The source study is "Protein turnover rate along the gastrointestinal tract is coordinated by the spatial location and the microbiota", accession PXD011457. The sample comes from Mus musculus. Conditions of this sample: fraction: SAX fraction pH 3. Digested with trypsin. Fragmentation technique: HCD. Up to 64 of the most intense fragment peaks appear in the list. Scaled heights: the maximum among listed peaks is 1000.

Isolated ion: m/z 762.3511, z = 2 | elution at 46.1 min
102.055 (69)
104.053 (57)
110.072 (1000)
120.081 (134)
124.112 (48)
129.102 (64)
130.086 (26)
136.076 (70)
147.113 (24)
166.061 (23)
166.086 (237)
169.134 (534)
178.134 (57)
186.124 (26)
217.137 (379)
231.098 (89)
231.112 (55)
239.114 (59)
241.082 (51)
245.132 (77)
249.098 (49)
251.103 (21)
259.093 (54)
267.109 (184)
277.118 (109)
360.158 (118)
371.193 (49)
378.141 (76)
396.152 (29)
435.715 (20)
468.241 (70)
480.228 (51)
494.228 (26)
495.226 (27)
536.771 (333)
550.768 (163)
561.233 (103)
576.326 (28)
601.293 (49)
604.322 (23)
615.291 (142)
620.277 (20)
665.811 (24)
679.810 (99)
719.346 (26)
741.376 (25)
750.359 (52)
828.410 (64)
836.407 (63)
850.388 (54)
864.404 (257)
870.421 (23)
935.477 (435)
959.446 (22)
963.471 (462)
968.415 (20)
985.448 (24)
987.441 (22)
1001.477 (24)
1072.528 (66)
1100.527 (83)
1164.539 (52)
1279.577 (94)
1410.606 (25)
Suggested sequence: LMDYARNVHEEF, probability 99%
Elemental formula: C67H98N18O21S
Theoretical neutral mass: 1522.6875 Da
Bonds covered: 10 of 11
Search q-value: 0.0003
Source protein: 45 kDa calcium-binding protein (Sdf4, Q61112)
Location: 350-361
Organism: Mus musculus
Measured neutral mass: 1522.688 Da
Residues whose order the peaks leave open: A5-R6
Peak labels: imm(E) (102.055), imm(M) (104.053), imm(H) (110.072), imm(F) (120.081), imm(Y) (136.076), y1 (166.086), a2 (217.137), internal EE-CO (231.098), internal HE-CO (239.114), internal EE-H2O (241.082), b2 (245.132), internal HE-H2O (249.098), internal EE (259.093), internal HE (267.109), y2-H2O (277.118), b3 (360.158), internal HEE-H2O (378.141), internal HEE (396.152), b9++ (550.768), y4 (561.233), b10++ (615.291), b11++ (679.810), b6 (750.359), a7 (836.407), b7 (864.404), a8 (935.477), b8 (963.471), y8 (1001.477), a9 (1072.528), b9 (1100.527), y9 (1164.539), y10 (1279.577), y11 (1410.606)